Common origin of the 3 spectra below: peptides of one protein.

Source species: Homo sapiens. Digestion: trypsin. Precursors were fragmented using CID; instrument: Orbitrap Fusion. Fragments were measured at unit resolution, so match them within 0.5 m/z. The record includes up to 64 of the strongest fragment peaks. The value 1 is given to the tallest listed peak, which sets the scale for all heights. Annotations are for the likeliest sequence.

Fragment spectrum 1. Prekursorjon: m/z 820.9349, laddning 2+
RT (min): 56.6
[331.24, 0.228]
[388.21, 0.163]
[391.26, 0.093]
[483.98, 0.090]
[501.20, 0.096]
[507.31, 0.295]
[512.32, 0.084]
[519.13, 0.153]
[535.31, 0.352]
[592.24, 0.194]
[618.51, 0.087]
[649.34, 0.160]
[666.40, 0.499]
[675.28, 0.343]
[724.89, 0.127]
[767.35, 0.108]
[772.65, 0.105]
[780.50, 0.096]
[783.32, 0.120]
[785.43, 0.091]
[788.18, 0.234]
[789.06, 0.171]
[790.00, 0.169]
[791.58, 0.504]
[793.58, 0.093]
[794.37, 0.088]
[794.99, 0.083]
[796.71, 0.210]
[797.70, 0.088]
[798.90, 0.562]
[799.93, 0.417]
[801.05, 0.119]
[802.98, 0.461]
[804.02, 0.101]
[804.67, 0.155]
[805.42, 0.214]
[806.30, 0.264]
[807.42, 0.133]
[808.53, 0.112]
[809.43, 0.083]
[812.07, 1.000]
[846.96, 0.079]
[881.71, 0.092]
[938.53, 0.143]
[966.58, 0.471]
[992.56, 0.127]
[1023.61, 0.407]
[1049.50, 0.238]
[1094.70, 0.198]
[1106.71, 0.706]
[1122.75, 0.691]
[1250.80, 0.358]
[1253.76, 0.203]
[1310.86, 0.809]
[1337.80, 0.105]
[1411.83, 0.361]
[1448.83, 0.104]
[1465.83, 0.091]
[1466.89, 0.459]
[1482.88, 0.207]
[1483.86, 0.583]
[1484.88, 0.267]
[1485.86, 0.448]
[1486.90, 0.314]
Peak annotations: 391.26 is y3+ +SER, 519.13 is y4+ +Q, 618.51 is y5+ +V, 675.28 is y6+ +G, 992.56 is y8+ +K[Acetyl]F, 1049.50 is y9+ +G, 1106.71 is y10+ +G, 1253.76 is y11+ +F, 1310.86 is y12+ +G, 331.24 is b1+ +[TMT6plex]-T, 388.21 is b2+ +G, 535.31 is b3+ +F, 592.24 is b4+ +G, 649.34 is b5+ +G, 966.58 is b7+ +K[Acetyl]F, 483.98 is b7++, 1023.61 is b8+ +G, 1122.75 is b9+ +V, 1250.80 is b10+ +Q, 1337.80 is b11+ +S, 1466.89 is b12+ +E, 805.42 is y7-NH3+, 1448.83 is b12-H2O+, 507.31 is a3+, 1094.70 is a9+, 812.07 is p-H2O++
Peptide: [TMT6plex]-TGFGGK[Acetyl]FGVQSER (secure)

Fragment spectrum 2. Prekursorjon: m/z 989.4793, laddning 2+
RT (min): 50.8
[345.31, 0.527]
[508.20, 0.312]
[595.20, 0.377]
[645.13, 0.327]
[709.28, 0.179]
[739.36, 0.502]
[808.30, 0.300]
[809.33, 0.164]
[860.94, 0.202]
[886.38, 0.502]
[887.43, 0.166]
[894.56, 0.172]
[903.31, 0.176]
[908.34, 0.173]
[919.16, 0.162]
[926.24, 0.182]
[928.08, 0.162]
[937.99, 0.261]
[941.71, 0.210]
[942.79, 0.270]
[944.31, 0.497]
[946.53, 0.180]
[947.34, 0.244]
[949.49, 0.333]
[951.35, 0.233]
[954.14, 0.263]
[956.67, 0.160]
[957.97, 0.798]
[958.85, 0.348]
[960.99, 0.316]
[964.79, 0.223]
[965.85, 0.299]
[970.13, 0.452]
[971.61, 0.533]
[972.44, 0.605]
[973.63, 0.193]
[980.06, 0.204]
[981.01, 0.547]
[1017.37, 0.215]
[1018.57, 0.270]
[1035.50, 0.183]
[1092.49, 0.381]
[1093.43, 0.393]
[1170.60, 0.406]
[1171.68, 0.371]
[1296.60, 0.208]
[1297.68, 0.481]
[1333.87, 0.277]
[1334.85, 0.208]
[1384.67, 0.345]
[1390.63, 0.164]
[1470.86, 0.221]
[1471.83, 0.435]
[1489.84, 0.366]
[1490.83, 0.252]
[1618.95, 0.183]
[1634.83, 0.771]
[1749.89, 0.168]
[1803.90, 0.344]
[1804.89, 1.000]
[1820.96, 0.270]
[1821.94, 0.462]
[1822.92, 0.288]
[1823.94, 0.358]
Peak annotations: 645.13 is y6+, 808.30 is y7+ +Y, 1035.50 is y9+ +GK[Acetyl], 1092.49 is y10+ +G, 1296.60 is y12+ +GF, 1470.86 is y14+ +SS, 345.31 is b1+ +[TMT6plex]-D, 508.20 is b2+ +Y, 595.20 is b3+ +S, 739.36 is b5+ +SG, 886.38 is b6+ +F, 1170.60 is b9+ +GGK[Acetyl], 1333.87 is b10+ +Y, 1390.63 is b11+ +G, 1489.84 is b12+ +V, 1803.90 is b15+ +QAD, 1018.57 is y9-NH3+, 809.33 is y7+ M+1, 887.43 is b6+ M+1, 1171.68 is b9+ M+1, 1334.85 is b10+ M+1, 1490.83 is b12+ M+1
Peptide: [TMT6plex]-DYSSGFGGK[Acetyl]YGVQADR (secure)

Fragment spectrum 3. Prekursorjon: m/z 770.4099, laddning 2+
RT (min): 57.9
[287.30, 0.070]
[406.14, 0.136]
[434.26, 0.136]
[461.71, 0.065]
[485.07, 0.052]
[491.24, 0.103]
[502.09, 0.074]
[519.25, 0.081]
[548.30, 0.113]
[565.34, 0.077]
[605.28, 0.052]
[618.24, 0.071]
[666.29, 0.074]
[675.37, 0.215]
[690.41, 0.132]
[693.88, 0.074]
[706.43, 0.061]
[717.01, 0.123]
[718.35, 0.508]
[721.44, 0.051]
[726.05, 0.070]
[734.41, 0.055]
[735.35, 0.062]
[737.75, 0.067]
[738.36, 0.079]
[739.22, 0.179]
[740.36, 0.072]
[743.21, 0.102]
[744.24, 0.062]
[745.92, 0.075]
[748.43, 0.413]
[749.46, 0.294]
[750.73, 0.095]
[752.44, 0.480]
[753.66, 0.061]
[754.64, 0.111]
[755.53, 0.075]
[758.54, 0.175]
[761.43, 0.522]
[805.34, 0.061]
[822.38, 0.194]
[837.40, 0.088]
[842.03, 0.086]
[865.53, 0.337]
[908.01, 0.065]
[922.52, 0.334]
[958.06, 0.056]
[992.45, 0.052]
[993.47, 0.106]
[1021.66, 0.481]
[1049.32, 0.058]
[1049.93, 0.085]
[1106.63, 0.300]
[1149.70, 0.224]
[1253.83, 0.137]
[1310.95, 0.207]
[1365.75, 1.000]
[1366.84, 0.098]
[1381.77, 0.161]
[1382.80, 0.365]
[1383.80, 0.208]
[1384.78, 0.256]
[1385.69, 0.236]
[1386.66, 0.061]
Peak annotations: 519.25 is y4+, 675.37 is y6+ +GV, 822.38 is y7+ +F, 992.45 is y8+ +K[Acetyl], 1106.63 is y10+ +GG, 1253.83 is y11+ +F, 287.30 is b1+ +[TMT6plex]-G, 434.26 is b2+ +F, 491.24 is b3+ +G, 548.30 is b4+ +G, 718.35 is b5+ +K[Acetyl], 865.53 is b6+ +F, 922.52 is b7+ +G, 1021.66 is b8+ +V, 1149.70 is b9+ +Q, 1365.75 is b11+ +TD, 805.34 is y7-NH3+, 690.41 is a5+, 761.43 is p-H2O++, 1366.84 is b11+ M+1
Peptide: [TMT6plex]-GFGGK[Acetyl]FGVQTDR (secure)

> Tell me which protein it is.
Src substrate cortactin (CTTN, Q14247).

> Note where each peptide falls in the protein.
DYSSGFGGKYGVQADR (153-168), GFGGKFGVQTDR (231-242), TGFGGKFGVQSER (267-279).

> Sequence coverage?
7% (41 of 550 residues).